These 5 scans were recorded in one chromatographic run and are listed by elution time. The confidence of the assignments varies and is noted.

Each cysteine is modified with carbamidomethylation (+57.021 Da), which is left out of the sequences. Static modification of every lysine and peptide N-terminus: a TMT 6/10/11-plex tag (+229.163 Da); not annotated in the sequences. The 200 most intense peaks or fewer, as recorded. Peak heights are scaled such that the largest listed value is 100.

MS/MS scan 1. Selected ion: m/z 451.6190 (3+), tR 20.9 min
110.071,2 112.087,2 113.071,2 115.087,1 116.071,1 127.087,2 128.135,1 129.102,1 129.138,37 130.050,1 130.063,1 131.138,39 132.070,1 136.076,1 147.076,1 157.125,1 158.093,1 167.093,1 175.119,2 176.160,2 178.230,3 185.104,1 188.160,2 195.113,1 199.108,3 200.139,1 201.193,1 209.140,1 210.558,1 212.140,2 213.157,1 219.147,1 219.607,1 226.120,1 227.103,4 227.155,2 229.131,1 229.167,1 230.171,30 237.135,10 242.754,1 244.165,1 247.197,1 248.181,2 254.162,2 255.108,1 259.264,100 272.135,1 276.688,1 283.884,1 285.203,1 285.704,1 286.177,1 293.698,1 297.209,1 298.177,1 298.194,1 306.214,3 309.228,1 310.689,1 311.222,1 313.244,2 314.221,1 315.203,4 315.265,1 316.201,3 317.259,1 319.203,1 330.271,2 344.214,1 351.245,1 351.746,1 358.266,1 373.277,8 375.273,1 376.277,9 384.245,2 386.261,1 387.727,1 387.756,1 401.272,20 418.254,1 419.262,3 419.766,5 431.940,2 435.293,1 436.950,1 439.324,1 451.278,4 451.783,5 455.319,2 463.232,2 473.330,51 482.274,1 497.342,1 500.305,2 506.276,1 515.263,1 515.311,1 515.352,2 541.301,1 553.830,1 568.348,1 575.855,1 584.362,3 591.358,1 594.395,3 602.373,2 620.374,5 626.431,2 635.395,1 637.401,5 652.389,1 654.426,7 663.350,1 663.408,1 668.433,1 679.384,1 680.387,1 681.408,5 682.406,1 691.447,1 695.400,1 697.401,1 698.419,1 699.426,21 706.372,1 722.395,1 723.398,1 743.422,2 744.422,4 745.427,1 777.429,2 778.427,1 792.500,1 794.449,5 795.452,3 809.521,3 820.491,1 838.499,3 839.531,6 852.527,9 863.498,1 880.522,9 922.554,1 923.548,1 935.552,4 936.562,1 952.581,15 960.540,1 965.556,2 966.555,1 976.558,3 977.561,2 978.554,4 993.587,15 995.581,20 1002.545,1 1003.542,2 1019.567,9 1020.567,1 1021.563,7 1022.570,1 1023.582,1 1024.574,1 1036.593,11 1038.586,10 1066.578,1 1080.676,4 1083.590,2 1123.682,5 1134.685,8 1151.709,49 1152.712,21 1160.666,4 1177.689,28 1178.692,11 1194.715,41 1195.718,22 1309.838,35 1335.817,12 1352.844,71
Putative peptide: none found

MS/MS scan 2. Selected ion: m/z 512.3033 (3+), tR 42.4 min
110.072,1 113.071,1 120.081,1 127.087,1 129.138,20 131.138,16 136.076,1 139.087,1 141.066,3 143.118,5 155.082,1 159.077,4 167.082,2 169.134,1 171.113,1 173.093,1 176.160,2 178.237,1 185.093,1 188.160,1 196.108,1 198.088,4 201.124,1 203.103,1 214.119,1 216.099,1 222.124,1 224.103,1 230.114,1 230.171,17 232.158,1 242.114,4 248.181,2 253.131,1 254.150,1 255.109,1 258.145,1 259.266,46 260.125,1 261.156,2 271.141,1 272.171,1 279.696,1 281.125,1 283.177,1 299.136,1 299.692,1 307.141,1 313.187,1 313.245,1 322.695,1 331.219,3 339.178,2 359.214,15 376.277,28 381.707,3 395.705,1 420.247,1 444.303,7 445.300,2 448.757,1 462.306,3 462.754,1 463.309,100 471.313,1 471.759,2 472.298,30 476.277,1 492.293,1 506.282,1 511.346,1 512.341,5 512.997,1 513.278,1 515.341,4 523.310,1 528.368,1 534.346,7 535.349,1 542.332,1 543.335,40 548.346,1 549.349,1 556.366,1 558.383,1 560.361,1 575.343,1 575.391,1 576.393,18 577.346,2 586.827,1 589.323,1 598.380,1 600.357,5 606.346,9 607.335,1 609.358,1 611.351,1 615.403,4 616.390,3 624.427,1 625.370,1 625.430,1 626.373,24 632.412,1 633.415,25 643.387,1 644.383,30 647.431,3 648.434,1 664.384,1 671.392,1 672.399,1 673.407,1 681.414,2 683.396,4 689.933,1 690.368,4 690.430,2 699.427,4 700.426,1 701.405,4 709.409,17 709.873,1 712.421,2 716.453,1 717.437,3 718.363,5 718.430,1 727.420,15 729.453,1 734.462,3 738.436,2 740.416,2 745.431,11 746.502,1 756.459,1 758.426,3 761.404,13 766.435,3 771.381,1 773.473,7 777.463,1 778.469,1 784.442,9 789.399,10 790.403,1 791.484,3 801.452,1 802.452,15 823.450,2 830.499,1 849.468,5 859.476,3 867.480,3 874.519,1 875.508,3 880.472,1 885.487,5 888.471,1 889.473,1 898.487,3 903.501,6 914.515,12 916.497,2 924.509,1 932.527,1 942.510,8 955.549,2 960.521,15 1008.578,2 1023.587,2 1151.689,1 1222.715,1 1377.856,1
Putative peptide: TAQLDSLNSK, 50%
Peak assignments: 376.277 y1 +K; 463.309 y2 +S; 232.158 y2(2+); 577.346 y3 +N; 690.430 y4 +L; 777.463 y5 +S; 331.219 b1 +T; 758.426 b5; 445.300 y2-H2O; 673.407 y4-NH3; 626.373 b4-NH3; 740.416 b5-H2O; 313.187 internal-AQL; 230.171 whole tag; 129.138 reporter ion; 131.138 reporter ion; 778.469 y5 M+1

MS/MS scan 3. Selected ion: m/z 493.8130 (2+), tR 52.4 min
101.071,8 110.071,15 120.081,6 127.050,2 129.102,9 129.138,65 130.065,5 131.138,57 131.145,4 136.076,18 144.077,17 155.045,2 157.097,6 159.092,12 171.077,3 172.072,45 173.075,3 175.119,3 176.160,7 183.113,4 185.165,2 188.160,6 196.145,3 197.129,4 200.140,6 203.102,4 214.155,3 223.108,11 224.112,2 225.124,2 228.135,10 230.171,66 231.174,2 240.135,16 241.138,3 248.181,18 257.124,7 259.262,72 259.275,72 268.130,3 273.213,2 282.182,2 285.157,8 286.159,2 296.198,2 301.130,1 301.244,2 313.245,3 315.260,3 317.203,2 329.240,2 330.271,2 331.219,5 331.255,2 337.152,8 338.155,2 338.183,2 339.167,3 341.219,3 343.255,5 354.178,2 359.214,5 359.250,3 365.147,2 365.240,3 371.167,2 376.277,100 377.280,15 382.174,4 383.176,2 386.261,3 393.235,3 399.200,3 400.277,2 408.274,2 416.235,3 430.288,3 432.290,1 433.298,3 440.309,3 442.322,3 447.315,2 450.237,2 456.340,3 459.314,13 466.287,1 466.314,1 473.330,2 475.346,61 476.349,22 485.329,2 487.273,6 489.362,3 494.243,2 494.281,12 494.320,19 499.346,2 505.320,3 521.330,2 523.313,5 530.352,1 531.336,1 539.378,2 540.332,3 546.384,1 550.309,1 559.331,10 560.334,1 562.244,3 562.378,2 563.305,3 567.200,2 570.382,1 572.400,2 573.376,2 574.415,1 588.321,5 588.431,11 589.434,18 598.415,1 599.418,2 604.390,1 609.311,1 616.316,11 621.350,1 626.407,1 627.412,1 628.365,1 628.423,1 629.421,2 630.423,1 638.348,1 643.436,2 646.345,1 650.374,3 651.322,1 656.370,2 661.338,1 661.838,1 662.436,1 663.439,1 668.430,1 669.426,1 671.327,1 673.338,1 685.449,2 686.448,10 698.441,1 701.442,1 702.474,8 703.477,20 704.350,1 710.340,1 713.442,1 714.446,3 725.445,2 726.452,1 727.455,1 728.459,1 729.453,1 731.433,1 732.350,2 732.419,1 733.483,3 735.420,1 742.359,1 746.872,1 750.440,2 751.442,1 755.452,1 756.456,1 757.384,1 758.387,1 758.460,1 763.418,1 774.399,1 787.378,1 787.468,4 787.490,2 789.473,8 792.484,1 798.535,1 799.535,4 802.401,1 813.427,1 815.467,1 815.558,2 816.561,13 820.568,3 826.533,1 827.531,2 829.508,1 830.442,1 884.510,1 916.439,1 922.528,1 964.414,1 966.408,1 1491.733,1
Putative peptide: no reliable match

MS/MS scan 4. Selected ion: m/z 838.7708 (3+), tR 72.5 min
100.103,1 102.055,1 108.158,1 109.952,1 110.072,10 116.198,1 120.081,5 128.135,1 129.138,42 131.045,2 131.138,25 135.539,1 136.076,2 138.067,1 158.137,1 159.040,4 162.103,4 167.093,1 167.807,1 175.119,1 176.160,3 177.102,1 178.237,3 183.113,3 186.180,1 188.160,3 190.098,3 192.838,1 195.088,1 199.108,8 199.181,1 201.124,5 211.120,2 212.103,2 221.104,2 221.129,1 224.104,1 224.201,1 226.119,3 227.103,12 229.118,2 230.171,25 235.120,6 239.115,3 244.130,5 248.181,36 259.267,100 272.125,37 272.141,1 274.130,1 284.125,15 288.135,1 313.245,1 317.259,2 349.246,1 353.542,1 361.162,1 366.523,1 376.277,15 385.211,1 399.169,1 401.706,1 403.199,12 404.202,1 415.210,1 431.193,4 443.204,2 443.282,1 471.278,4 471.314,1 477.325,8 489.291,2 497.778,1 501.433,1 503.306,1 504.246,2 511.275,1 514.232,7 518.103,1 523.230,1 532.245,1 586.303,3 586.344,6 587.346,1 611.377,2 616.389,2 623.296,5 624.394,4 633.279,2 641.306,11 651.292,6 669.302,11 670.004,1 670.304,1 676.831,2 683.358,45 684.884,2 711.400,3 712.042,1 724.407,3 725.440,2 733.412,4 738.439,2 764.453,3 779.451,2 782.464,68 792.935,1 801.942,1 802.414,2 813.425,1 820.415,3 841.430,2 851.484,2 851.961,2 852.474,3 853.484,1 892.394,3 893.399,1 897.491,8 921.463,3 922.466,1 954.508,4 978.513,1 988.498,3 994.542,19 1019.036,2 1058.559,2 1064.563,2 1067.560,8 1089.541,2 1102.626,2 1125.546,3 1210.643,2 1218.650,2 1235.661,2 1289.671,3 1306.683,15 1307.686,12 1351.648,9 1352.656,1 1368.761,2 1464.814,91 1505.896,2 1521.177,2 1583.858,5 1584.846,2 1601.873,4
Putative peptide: not identified

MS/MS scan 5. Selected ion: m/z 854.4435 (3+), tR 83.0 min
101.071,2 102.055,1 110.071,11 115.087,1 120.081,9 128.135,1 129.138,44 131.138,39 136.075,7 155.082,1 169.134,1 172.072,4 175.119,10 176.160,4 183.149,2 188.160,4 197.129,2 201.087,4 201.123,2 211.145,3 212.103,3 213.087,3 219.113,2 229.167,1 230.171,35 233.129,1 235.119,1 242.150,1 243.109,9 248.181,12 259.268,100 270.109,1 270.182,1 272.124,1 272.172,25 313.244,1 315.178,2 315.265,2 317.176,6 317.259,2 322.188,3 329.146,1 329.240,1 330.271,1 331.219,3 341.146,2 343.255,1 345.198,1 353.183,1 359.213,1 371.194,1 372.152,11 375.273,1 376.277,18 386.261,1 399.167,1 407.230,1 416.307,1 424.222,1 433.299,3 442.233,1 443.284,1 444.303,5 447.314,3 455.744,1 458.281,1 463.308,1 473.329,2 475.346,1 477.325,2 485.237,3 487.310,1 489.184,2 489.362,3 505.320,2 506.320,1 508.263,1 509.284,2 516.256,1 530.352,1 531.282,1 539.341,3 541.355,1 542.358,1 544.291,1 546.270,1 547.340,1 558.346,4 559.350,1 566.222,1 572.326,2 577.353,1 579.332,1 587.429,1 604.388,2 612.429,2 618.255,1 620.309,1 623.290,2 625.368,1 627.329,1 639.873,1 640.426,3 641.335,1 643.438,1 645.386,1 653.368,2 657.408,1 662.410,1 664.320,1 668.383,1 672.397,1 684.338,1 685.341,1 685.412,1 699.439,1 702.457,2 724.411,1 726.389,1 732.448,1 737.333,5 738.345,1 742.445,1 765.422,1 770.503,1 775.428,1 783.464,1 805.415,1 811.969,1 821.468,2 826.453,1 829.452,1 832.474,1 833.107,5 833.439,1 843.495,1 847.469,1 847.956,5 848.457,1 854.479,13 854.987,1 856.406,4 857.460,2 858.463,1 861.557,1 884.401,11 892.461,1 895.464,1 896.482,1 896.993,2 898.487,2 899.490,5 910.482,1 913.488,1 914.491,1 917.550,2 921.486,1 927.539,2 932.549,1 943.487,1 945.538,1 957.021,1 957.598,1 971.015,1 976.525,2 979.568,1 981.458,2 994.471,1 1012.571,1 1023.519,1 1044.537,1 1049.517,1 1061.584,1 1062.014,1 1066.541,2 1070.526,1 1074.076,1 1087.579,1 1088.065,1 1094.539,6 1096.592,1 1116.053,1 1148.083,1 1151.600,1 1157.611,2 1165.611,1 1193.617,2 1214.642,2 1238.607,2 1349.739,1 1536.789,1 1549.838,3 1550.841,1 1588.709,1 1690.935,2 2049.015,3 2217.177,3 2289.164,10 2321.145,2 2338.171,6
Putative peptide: no peptide assigned

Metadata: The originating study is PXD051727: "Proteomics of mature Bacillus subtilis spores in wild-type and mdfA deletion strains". Species: Bacillus subtilis PY79. Conditions of this sample: strain: PY79; material: mature spores; extract: high pH reversed-phase peptide fraction; fraction: 4. enzyme=trypsin. Instrument: Orbitrap Fusion.